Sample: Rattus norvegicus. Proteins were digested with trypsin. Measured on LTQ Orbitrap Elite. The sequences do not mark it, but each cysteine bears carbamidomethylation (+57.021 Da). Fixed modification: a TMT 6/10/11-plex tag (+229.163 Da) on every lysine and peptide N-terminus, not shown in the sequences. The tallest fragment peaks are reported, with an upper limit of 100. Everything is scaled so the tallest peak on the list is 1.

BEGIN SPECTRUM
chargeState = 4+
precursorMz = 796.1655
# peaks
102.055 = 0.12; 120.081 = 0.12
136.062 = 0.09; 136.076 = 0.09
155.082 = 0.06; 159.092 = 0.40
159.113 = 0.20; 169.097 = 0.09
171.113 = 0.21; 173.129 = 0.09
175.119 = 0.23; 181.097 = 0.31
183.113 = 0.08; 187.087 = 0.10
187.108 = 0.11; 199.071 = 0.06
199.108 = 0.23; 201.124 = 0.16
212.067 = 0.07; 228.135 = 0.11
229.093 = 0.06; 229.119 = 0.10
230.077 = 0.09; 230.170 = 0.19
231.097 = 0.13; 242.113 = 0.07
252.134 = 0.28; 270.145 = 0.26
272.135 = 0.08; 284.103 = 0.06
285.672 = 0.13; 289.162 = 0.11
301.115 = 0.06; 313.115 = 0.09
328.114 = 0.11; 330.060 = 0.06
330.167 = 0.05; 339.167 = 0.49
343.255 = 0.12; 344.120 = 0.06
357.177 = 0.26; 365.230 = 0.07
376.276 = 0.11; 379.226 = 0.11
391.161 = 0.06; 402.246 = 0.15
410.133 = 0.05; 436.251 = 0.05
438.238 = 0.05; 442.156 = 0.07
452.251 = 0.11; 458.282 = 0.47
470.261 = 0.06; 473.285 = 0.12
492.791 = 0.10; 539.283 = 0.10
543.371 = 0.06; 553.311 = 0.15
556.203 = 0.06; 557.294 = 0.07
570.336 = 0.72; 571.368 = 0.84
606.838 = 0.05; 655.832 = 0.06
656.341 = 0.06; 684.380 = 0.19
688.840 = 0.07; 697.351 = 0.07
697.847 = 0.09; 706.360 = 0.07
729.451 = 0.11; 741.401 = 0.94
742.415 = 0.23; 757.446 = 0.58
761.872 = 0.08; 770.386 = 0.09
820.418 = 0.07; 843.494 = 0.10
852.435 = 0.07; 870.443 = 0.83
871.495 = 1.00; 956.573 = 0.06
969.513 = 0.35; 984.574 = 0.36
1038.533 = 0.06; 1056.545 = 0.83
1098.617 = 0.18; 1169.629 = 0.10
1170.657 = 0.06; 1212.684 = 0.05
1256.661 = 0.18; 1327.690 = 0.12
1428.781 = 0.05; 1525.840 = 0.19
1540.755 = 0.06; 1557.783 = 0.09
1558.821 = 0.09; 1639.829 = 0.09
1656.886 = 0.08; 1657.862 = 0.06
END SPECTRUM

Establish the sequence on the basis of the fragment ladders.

Converting the precursor at m/z 796.1655 (4+) to neutral mass gives 3180.633 Da.

Beginning at water plus a proton (19.018), read the y ions from the C-terminus:
y1 175.119: +156.101 = R
y2 289.162: +114.043 = N
y3 402.246: +113.084 = L/I
y4 473.285: +71.039 = A
y5 570.336: +97.051 = P
y6 684.380: +114.044 = N
y7 741.401: +57.021 = G
y8 870.443: +129.042 = E
y9 969.513: +99.070 = V
y10 1056.545: +87.032 = S
y11 1169.629: +113.084 = L/I
y12 1256.661: +87.032 = S
Final y -> MH+: 1924.98 = residues left unassigned

Reading from the N-terminal end, the b series starts at a proton (1.007):
b1 343.255: +342.248 = L/I with the terminal +229.16
b2 458.282: +115.027 = D
b3 571.368: +113.086 = L/I
b4 757.446: +186.078 = W
b5 871.495: +114.049 = N
b6 984.574: +113.079 = L/I
b7 1098.617: +114.043 = N
b9 1327.690: +229.073 = a gap that fits D + N (order open)
b11 1557.783: +230.093 = a gap that fits E + T, or M + V (order open)

Joining the ladders at b 1557.783 and y 1256.661: 368.20 = residues left unassigned

Putting the steps together: LDLWNLN[229.073][230.093][368.20]SLSVEGNPALNR. This is not a full sequence. Read L as L or I.

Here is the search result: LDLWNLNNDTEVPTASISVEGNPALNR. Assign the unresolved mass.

229.073 = ND (calculated 229.070)
230.093 = TE (calculated 230.090)
368.20 = VPTA (calculated 368.206)
The peptide's calculated mass is 3180.625 Da.

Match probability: 99%
Peak assignments:
imm E	102.055
imm W	159.092
int. SV-CO	159.113
int. PA	169.097
int. PT-CO	171.113
int. SI-CO	173.129
y1	175.119
int. PT-H2O	181.097
int. SI-H2O	183.113
int. SV	187.108
int. PT	199.108
int. SI	201.124
int. NL	228.135
int. NN	229.093
int. DL	229.119
int. ND	230.077
whole tag	230.170
int. TE	231.097
int. PTA-H2O	252.134
int. PTA	270.145
y2-NH3	272.135
y5²⁺	285.672
y2	289.162
int. EGN	301.115
int. TEV	330.167
b1	343.255
int. NND	344.120
int. PTAS	357.177
y3	402.246
b2	458.282
int. PTASI	470.261
y4	473.285
a3	543.371
y5-NH3	553.311
int. PTASIS	557.294
y5	570.336
b3	571.368
y6	684.380
y14-NH3²⁺	706.360
a4	729.451
y7	741.401
b4	757.446
a5	843.494
y8-H2O	852.435
y8	870.443
b5	871.495
a6	956.573
y9	969.513
b6	984.574
y10-H2O	1038.533
y10	1056.545
b7	1098.617
y11	1169.629
y12	1256.661
b9	1327.690
b11-NH3	1540.755
b11	1557.783
b12-NH3	1639.829